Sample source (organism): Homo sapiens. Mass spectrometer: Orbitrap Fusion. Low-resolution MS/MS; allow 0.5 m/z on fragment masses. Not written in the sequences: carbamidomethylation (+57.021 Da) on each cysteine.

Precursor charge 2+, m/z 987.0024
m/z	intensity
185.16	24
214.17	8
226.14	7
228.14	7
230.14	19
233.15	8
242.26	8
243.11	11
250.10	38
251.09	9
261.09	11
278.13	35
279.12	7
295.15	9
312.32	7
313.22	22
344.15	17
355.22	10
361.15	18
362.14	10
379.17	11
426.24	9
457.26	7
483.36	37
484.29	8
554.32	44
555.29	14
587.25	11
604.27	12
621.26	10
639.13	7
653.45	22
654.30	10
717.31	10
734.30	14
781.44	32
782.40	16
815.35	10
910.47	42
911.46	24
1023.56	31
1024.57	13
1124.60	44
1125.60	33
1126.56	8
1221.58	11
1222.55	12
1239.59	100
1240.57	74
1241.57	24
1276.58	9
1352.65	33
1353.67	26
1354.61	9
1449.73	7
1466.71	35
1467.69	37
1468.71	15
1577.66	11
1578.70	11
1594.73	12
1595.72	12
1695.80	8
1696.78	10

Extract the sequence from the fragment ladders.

Precursor: m/z 987.0024; charge: 2+; neutral mass: 1971.990 Da.

y series from the C-terminal end, starting value H2O + H+ (19.018):
y(n) 185.16: +166.14 = an unread stretch
y(n) 313.22: +128.06 = K/Q
y(n) 426.24: +113.02 = L/I
y(n) 483.36: +57.12 = G
y(n) 554.32: +70.96 = A
y(n) 653.45: +99.13 = V
y(n) 781.44: +127.99 = K/Q
y(n) 910.47: +129.03 = E
y(n) 1023.56: +113.09 = L/I
y(n) 1124.60: +101.04 = T
y(n) 1239.59: +114.99 = D
y(n) 1352.65: +113.06 = L/I
y(n) 1466.71: +114.06 = N
y(n) 1594.73: +128.02 = K/Q
y(n) 1695.80: +101.07 = T
From the last y ion to the intact peptide (MH+): 277.20 = a gap consistent with N + Y

b series, N-terminal end first, starting from the mass of a proton (1.007):
b2 278.13: +277.12 = a gap consistent with N + Y
b3 379.17: +101.04 = T
b5 621.26: +242.09 = a gap consistent with E + L/I, or K/Q + N
b6 734.30: +113.04 = L/I

These singly charged ions give only part of the sequence: [277.12 Da]T(K/Q)NLDTLE(K/Q)VAGL(K/Q)[166.14 Da]. I and L are not distinguished.

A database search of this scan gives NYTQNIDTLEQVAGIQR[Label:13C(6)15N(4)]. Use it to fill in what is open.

NY accounts for the 277.12 gap (calc. 277.106).
R[Label:13C(6)15N(4)] accounts for the 166.14 gap (calc. 166.109).
Total: 1971.989 Da calculated, 1971.990 Da from the precursor.

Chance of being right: 99%
Marked peaks:
185.16,y1
250.10,a2
261.09,b2-NH3
278.13,b2
295.15,y2-H2O
313.22,y2
361.15,b3-H2O
379.17,b3
426.24,y3
483.36,y4
484.29,y4 isotope
554.32,y5
555.29,y5 isotope
604.27,b5-NH3
621.26,b5
653.45,y6
654.30,y6 isotope
717.31,b6-NH3
734.30,b6
781.44,y7
782.40,y7 isotope
910.47,y8
911.46,y8 isotope
1023.56,y9
1024.57,y9 isotope
1124.60,y10
1125.60,y10 isotope
1221.58,y11-H2O
1222.55,y11-NH3
1239.59,y11
1240.57,y11 isotope
1352.65,y12
1353.67,y12 isotope
1449.73,y13-NH3
1466.71,y13
1467.69,y13 isotope
1594.73,y14
1595.72,y14 isotope
1695.80,y15
1696.78,y15 isotope